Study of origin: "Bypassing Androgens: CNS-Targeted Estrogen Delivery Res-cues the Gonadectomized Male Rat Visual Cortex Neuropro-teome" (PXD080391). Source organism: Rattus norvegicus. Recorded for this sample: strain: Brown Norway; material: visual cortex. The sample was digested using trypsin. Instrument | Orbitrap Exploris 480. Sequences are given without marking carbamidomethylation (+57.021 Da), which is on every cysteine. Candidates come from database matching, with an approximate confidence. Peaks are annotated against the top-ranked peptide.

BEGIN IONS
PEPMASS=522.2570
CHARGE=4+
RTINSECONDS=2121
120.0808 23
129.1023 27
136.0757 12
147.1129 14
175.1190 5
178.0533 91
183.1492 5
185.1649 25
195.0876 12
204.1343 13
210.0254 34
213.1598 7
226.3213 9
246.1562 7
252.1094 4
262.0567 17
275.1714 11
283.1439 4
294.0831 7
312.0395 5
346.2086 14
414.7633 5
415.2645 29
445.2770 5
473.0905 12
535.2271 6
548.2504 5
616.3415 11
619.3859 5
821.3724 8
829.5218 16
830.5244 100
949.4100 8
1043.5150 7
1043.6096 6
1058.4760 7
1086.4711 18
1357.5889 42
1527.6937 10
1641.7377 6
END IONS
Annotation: 147.1129 y1, 204.1343 y2, 275.1714 y3, 346.2086 y4, 445.2770 y5, 616.3415 y7, 195.0876 b2, 252.1094 b3, 535.2271 b6, 949.4100 b9, 1086.4711 b10, 1357.5889 b13, 1527.6937 b15, 1641.7377 b16, 821.3724 b16++, 129.1023 y1-H2O, 1058.4760 a10
Likeliest peptide: HGGPADEERHVGDLGNVAAGK (prob. 99%)
Modified residues: none | Chemical formula: C86H136N30O31 | Bonds covered: 13 of 20 | Precursor neutral mass: 2084.999 Da | Stretches of unproven order: H1-G2, P4-D6, E7-R9, V11-D13